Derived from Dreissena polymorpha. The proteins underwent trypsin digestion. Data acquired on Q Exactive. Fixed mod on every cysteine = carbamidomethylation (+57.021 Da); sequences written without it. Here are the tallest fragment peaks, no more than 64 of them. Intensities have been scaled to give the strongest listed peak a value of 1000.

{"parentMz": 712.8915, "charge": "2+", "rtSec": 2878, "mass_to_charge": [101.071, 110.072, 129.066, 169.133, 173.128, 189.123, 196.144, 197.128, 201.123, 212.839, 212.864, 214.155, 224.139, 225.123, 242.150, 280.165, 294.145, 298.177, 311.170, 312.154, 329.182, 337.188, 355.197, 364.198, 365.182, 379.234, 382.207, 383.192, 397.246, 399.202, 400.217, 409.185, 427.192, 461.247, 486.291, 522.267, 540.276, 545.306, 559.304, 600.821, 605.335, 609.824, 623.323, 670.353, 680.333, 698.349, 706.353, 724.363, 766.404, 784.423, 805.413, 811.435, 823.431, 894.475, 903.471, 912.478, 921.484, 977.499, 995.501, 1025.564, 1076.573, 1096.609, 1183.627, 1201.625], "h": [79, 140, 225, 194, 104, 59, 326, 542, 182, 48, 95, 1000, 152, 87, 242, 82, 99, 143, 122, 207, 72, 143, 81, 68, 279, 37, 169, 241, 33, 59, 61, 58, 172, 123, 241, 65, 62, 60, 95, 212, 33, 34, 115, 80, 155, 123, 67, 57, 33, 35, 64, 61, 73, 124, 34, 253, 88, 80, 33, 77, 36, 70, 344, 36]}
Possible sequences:
- QISAITTSHPVTVA | near certain
Modifications: none; Theoretical neutral mass: 1423.7671 Da; Mass error: +0.9 ppm; Cleavages seen: 7 of 13; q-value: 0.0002; Precursor neutral mass: 1423.768 Da
Identified fragments:
- 101.071: a1
- 110.072: immonium H
- 169.133: int. PV-28
- 173.128: int. IS-28
- 189.123: y2
- 197.128: int. PV
- 201.123: int. IS
- 214.155: a2
- 224.139: b2-18
- 225.123: b2-17
- 242.150: b2
- 280.165: int. PVT-18
- 298.177: int. PVT
- 311.170: b3-18
- 312.154: b3-17
- 329.182: b3
- 382.207: b4-18
- 383.192: b4-17
- 397.246: int. PVTV
- 400.217: b4
- 427.192: int. TTSH
- 461.247: b9-18^2
- 486.291: y5
- 559.304: b11-18^2
- 605.335: y6-18
- 609.824: b12-18^2
- 784.423: b8-18
- 811.435: y8
- 894.475: y9-18
- 912.478: y9
- 921.484: b9-18
- 1025.564: y10
- 1096.609: y11
- 1183.627: y12